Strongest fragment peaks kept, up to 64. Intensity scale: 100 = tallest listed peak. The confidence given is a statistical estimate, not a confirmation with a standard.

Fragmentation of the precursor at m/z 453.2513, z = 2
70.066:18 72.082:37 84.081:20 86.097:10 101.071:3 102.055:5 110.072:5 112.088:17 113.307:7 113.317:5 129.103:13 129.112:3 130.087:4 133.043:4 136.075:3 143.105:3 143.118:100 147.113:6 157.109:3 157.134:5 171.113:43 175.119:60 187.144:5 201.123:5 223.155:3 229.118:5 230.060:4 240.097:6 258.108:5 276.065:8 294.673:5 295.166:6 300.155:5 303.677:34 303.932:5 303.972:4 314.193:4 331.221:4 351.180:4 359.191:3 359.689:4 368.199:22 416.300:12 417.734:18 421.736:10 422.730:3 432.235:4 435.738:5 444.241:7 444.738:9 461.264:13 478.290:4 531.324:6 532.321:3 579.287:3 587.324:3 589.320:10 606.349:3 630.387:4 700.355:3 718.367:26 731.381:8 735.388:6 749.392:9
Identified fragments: 175.119 is y(1) +R, 331.221 is y(2) +R, 478.290 is y(3) +F, 606.349 is y(4) +Q, 303.677 is y(4)++, 735.388 is y(5) +E, 368.199 is y(5)++, 417.734 is y(6)++ +V, 171.113 is b(2) +AV, 300.155 is b(3) +E, 731.381 is b(6) +QFR, 157.109 is y(1)-H2O, 314.193 is y(2)-NH3, 461.264 is y(3)-NH3, 589.320 is y(4)-NH3, 295.166 is y(4)-NH3++, 718.367 is y(5)-NH3, 359.191 is y(5)-H2O++, 359.689 is y(5)-NH3++, 143.118 is a(2), 444.738 is parent-NH3++, 201.123 is int VE-CO, 229.118 is int VE, 240.097 is int EQ-H2O, 258.108 is int EQ, 432.235 is int QFR, 72.082 is imm V, 101.071 is imm Q, 102.055 is imm E, 112.088 is imm R-NH3
Candidates, best first:
1. AVEQFRR, 99%
Chemical formula: C39H64N14O11 | Calculated mass: 904.4879 Da | Error: +0.2 ppm | Protein's organism: Mus musculus | Order not fixed by the main ion series: none

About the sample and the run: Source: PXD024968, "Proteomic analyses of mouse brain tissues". Species sampled: Mus musculus. Tissue proteins run briefly into an SDS-PAGE gel, single band excised, trypsin digested; label-free shotgun LC-MS/MS on a Q Exactive HF; Mascot search against mouse SwissProt. Protein digestion was performed with trypsin. Which instrument and fragmentation? Q Exactive HF and HCD.